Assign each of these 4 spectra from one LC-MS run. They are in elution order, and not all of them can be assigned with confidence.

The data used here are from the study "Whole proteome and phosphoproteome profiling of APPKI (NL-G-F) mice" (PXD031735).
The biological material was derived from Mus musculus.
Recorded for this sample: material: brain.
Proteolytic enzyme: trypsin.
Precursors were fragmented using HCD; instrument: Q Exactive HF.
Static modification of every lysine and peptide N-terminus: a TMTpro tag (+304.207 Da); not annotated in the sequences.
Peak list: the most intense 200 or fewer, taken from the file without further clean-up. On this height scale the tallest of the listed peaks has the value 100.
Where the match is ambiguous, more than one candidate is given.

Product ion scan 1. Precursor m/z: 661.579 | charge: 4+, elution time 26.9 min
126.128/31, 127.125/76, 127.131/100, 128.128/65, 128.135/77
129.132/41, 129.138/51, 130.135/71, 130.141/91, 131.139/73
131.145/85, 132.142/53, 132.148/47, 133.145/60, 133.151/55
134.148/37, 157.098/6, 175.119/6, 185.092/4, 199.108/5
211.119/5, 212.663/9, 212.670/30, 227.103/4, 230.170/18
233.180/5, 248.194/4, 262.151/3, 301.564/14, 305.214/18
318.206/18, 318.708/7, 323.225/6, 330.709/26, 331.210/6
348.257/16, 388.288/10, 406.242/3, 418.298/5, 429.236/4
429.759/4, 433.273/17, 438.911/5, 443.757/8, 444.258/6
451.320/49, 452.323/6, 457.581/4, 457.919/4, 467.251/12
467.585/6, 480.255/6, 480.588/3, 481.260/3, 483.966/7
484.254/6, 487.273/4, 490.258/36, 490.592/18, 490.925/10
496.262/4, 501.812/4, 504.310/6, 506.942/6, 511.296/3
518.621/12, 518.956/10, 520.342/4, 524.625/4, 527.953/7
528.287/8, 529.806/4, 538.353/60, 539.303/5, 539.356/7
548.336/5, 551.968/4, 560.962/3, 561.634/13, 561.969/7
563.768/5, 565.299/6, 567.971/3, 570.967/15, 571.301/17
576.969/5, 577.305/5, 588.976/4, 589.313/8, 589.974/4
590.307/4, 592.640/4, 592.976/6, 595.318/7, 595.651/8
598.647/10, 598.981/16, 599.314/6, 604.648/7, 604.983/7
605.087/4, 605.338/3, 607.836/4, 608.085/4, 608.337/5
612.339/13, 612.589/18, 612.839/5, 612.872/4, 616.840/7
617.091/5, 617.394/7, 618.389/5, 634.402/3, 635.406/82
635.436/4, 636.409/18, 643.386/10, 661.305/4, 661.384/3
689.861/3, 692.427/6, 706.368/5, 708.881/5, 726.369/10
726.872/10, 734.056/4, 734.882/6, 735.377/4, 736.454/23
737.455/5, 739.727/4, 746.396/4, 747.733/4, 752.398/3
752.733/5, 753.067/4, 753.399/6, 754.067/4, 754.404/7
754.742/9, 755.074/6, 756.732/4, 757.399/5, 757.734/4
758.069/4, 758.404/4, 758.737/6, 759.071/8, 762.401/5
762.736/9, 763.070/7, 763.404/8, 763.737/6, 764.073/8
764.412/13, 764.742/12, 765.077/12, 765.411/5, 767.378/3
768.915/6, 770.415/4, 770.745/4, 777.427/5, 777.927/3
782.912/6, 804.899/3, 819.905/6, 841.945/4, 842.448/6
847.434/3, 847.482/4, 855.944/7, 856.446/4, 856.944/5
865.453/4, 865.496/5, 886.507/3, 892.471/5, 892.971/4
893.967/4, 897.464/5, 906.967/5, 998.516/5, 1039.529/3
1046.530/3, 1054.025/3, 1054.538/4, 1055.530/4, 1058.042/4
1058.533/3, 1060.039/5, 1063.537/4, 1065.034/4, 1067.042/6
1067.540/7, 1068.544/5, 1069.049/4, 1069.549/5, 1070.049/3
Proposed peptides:
#1 QARPESSS(+79.97)RGGS(+79.97)LETPSK isolated at M+1 - 35%
#2 QARPES(+79.97)SSRGGS(+79.97)LETPSK isolated at M+1 - 25%
#3 QARPESS(+79.97)SRGGS(+79.97)LETPSK isolated at M+1 - 20%
#4 QARPES(+79.97)SS(+79.97)RGGSLETPSK isolated at M+1 - 5%
Localization is not certain.
Observed mass: 2642.287 Da (M+1 peak)
Ion assignments, taking the likeliest candidate:
- 126.128: reporter
- 127.125: reporter
- 127.131: reporter
- 128.128: reporter
- 128.135: reporter
- 129.132: reporter
- 129.138: reporter
- 130.135: reporter
- 130.141: reporter
- 131.139: reporter
- 131.145: reporter
- 132.142: reporter
- 132.148: reporter
- 133.145: reporter
- 133.151: reporter
- 134.148: reporter
- 305.214: cleaved tag
- 318.206: y3(2+)
- 318.708: y3(2+) iso1
- 330.709: b3(2+)
- 331.210: b3(2+) iso1
- 433.273: b1
- 443.757: b5(2+)
- 444.258: b5(2+) iso1
- 451.320: y1
- 452.323: y1 iso1
- 487.273: b6(2+)
- 504.310: b2
- 520.342: y2-18
- 538.353: y2
- 539.356: y2 iso1
- 565.299: b8-98(2+)
- 617.394: y3-18
- 635.406: y3
- 636.409: y3 iso1
- 643.386: b3-17
- 736.454: y4
- 737.455: y4 iso1
- 847.482: y5-18
- 865.496: y5
- 886.507: b5

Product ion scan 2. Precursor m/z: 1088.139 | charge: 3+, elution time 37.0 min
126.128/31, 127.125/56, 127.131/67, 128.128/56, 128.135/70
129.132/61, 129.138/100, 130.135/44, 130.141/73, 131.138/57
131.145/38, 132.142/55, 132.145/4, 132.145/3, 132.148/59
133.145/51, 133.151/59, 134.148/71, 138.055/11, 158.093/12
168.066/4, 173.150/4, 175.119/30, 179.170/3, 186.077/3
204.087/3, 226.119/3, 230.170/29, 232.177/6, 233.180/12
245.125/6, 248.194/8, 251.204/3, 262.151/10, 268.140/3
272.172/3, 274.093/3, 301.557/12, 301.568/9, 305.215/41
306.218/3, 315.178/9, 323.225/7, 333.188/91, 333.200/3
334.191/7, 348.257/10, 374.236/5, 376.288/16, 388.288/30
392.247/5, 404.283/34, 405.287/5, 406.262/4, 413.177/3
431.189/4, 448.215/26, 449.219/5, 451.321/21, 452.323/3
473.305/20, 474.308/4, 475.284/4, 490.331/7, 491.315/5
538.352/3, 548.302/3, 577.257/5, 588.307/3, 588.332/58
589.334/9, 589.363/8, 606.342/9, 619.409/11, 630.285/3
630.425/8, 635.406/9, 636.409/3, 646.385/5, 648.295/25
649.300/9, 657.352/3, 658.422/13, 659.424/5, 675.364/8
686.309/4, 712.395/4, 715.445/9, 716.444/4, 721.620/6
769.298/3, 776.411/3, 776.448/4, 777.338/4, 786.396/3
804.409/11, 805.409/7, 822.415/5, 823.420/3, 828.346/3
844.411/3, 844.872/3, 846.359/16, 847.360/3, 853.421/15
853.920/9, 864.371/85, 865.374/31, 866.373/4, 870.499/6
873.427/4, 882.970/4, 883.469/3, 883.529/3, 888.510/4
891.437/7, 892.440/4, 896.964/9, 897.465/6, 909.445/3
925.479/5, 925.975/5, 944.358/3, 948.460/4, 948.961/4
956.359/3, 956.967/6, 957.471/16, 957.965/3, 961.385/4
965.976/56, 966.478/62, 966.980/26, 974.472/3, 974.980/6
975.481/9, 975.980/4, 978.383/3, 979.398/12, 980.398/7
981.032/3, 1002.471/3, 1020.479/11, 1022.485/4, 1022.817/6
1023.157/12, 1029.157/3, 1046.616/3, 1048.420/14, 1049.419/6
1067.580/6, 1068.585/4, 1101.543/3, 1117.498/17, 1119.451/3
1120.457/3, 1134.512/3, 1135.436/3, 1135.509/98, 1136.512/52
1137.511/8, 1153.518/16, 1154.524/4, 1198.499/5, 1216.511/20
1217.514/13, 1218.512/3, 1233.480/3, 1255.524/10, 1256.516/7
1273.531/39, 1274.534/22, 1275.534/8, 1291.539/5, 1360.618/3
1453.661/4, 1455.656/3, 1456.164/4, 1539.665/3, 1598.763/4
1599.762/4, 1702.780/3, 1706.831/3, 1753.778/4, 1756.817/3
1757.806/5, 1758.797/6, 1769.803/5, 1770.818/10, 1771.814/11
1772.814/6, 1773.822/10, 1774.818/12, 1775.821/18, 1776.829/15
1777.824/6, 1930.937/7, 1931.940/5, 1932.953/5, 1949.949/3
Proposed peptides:
#1 VSDSES(+79.97)EDPQKGPAS(+79.97)DSEAEDASR isolated at M+1 - 85%
#2 VSDS(+79.97)ESEDPQKGPAS(+79.97)DSEAEDASR isolated at M+1 - 15%
Localization is not certain.
Modified residues: phosphorylation on S6 and phosphorylation on S15 | Share of listed intensity explained: 78% | Observed mass: 3261.395 Da (M+1 peak)
Ion assignments, taking the likeliest candidate:
- 126.128: reporter
- 127.125: reporter
- 127.131: reporter
- 128.128: reporter
- 128.135: reporter
- 129.132: reporter
- 129.138: reporter
- 130.135: reporter
- 130.141: reporter
- 131.138: reporter
- 131.145: reporter
- 132.142: reporter
- 132.145: reporter
- 132.145: reporter
- 132.148: reporter
- 133.145: reporter
- 133.151: reporter
- 134.148: reporter
- 158.093: y1-17
- 175.119: y1
- 226.119: PQ internal
- 245.125: y2-17
- 262.151: y2
- 305.215: cleaved tag
- 306.218: cleaved tag iso1
- 315.178: y3-18
- 333.188: y3
- 334.191: y3 iso1
- 376.288: a1
- 404.283: b1
- 405.287: b1 iso1
- 431.189: y4-17
- 448.215: y4
- 449.219: y4 iso1
- 473.305: b2-18
- 474.308: b2-18 iso1
- 490.331: KG internal
- 491.315: b2
- 577.257: y5
- 588.332: b3-18
- 589.334: b3-18 iso1
- 606.342: b3
- 630.285: y6-18
- 648.295: y6
- 649.300: y6 iso1
- 658.422: PQK internal
- 659.424: PQK internal iso1
- 675.364: b4-18
- 715.445: PQKG internal
- 716.444: PQKG internal iso1
- 777.338: y7
- 804.409: b5-18
- 805.409: b5-18 iso1
- 822.415: b5
- 823.420: b5 iso1
- 846.359: y8-18
- 847.360: y8-18 iso1
- 853.421: y14-98(2+)
- 853.920: y14-98(2+) iso1
- 864.371: y8
- 865.374: y8 iso1
- 866.373: y8 iso2
- 883.529: PQKGPA internal
- 891.437: b6-98
- 892.440: b6-98 iso1
- 896.964: b11-98(2+)
- 897.465: b11-98(2+) iso1
- 925.479: b12-98(2+)
- 925.975: b12-98(2+) iso1
- 961.385: y9-18
- 965.976: y16-98(2+)
- 966.478: y16-98(2+) iso1
- 966.980: y16-98(2+) iso2
- 974.472: b12(2+)
- 974.980: b12(2+) iso1
- 975.481: b12(2+) iso2
- 975.980: b12(2+) iso3
- 979.398: y9
- 980.398: y9 iso1
- 1020.479: b7-98
- 1048.420: y10-98
- 1049.419: y10-98 iso1
- 1119.451: y11-98
- 1120.457: y11-98 iso1
- 1135.509: b8-98
- 1136.512: b8-98 iso1
- 1137.511: b8-98 iso2
- 1216.511: y12-98
- 1217.514: y12-98 iso1
- 1218.512: y12-98 iso2
- 1233.480: b8
- 1273.531: y13-98
- 1274.534: y13-98 iso1
- 1275.534: y13-98 iso2
- 1360.618: b10-98
- 1930.937: y16-98
- 1931.940: y16-98 iso1
- 1932.953: y16-98 iso2

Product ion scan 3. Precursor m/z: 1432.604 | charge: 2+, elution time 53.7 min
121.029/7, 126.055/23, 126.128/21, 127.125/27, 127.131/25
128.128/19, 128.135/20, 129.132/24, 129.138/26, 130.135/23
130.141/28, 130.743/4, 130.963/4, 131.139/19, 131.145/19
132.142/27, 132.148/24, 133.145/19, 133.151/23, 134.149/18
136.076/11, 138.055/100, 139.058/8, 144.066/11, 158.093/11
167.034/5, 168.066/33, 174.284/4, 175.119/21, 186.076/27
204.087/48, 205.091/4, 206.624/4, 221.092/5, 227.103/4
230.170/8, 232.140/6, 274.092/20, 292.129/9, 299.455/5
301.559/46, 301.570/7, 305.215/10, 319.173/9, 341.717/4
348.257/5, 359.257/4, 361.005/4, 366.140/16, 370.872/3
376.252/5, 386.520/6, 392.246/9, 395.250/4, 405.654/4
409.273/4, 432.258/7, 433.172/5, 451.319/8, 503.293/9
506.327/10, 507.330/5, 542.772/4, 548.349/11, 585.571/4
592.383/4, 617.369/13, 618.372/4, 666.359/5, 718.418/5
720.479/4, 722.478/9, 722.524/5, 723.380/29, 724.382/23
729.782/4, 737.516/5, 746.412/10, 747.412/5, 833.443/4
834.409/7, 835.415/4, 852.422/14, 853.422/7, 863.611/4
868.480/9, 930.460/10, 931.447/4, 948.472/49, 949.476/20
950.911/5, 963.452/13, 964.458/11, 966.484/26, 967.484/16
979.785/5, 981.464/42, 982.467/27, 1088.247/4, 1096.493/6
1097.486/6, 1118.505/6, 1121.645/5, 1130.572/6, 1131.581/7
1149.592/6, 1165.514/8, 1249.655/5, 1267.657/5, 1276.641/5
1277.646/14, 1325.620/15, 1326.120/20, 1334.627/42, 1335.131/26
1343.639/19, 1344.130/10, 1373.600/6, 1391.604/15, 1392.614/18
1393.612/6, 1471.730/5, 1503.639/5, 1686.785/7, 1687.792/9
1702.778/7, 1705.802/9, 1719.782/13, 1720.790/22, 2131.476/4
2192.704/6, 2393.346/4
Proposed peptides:
#1 SRS(+79.97)ESDLSQPES(+79.97)DEEGYALSGR isolated at M+1 - 75%
#2 SRSES(+79.97)DLSQPES(+79.97)DEEGYALSGR isolated at M+1 - 20%
Localization is not certain.
Observed mass: 2863.193 Da (M+1 peak)
Ion assignments, taking the likeliest candidate:
- 126.128: reporter
- 127.125: reporter
- 127.131: reporter
- 128.128: reporter
- 128.135: reporter
- 129.132: reporter
- 129.138: reporter
- 130.135: reporter
- 130.141: reporter
- 131.139: reporter
- 131.145: reporter
- 132.142: reporter
- 132.148: reporter
- 133.145: reporter
- 133.151: reporter
- 134.149: reporter
- 136.076: imm Y
- 158.093: y1-17
- 175.119: y1
- 232.140: y2
- 292.129: GYA internal
- 305.215: cleaved tag
- 319.173: y3
- 392.246: b1
- 432.258: y4
- 503.293: y5
- 548.349: b2
- 617.369: b3-98
- 618.372: b3-98 iso1
- 666.359: y6
- 723.380: y7
- 724.382: y7 iso1
- 746.412: b4-98
- 747.412: b4-98 iso1
- 833.443: b5-98
- 834.409: y8-18
- 835.415: y8-18 iso1
- 852.422: y8
- 853.422: y8 iso1
- 948.472: b6-98
- 949.476: b6-98 iso1
- 963.452: y9-18
- 964.458: y9-18 iso1
- 981.464: y9
- 982.467: y9 iso1
- 1096.493: y10
- 1165.514: y11-98
- 1276.641: b9-98
- 1277.646: b9-98 iso1
- 1391.604: y13-98
- 1392.614: y13-98 iso1
- 1393.612: y13-98 iso2
- 1719.782: y16-98
- 1720.790: y16-98 iso1

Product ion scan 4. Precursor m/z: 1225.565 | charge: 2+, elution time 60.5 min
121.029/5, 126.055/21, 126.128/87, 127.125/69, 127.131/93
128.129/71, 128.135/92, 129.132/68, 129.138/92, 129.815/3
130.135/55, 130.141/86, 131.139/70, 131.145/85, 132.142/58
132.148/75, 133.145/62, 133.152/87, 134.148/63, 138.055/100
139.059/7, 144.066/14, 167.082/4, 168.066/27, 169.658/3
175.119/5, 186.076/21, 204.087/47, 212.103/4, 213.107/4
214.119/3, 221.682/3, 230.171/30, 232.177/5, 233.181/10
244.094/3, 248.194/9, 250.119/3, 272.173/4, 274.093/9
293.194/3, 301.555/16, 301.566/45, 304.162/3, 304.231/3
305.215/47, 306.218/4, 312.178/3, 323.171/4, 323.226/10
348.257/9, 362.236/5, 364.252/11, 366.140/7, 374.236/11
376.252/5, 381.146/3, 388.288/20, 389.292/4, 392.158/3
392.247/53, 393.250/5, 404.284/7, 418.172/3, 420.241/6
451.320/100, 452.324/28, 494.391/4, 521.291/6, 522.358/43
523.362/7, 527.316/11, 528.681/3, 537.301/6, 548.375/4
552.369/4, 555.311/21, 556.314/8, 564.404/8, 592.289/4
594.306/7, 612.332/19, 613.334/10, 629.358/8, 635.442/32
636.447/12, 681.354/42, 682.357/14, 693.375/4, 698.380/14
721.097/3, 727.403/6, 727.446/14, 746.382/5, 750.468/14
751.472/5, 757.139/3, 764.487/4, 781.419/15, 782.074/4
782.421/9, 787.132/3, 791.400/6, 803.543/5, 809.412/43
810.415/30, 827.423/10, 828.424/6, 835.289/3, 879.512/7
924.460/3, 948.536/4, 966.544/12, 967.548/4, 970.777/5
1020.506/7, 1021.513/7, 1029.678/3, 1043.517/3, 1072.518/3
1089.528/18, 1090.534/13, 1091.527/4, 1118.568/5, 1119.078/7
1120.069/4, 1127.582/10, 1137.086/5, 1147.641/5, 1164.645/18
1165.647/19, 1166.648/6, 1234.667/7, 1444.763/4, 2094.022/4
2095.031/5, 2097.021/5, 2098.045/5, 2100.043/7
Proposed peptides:
#1 SYGS(+79.97)QPNS(+79.97)PTSEDLAK isolated at M+1 - 99%
Modified residues: phosphorylation on S4 and phosphorylation on S8 | Share of listed intensity explained: 70% | Observed mass: 2449.115 Da (M+1 peak)
Ion assignments:
- 126.128: reporter
- 127.125: reporter
- 127.131: reporter
- 128.129: reporter
- 128.135: reporter
- 129.132: reporter
- 129.138: reporter
- 130.135: reporter
- 130.141: reporter
- 131.139: reporter
- 131.145: reporter
- 132.142: reporter
- 132.148: reporter
- 133.145: reporter
- 133.152: reporter
- 134.148: reporter
- 305.215: cleaved tag
- 306.218: cleaved tag iso1
- 364.252: a1
- 392.247: b1
- 393.250: b1 iso1
- 451.320: y1
- 452.324: y1 iso1
- 522.358: y2
- 523.362: y2 iso1
- 527.316: a2
- 537.301: b2-18
- 555.311: b2
- 556.314: b2 iso1
- 612.332: b3
- 613.334: b3 iso1
- 635.442: y3
- 636.447: y3 iso1
- 681.354: b4-98
- 682.357: b4-98 iso1
- 750.468: y4
- 751.472: y4 iso1
- 809.412: b5-98
- 810.415: b5-98 iso1
- 879.512: y5
- 948.536: y6-18
- 966.544: y6
- 967.548: y6 iso1
- 1020.506: b7-98
- 1021.513: b7-98 iso1
- 1164.645: y8
- 1165.647: y8 iso1
- 1166.648: y8 iso2
- 1444.763: y11-98